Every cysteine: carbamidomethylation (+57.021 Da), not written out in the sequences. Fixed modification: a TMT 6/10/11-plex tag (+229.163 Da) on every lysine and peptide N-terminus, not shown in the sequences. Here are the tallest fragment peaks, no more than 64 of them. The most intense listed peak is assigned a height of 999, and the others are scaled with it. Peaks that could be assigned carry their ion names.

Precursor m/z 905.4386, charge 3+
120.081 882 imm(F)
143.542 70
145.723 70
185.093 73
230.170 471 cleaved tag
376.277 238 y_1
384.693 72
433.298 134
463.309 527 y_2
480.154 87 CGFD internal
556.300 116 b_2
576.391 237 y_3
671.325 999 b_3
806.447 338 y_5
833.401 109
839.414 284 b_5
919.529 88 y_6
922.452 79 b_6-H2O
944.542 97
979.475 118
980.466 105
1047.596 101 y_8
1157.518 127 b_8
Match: YYDPATCGFDFTGALDDISK - almost certain
Mods: only the fixed ones | Formula: C117[13C]8H182N24[15N]2O39S | Theoretical neutral mass: 2713.2987 Da | Bonds covered: 10 of 19 | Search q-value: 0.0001 | Species: Danio rerio | Measured neutral mass: 2713.294 Da | Order taken from the database: Y1-Y2, P4-A5, T6-G8, F9-T12, G13-A14

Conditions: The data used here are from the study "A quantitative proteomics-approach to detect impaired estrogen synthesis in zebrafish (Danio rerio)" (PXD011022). Organism(s): Danio rerio. Conditions of this sample: material: liver; time: 21 days exposure. Digested with trypsin. The peptides were measured on Q Exactive.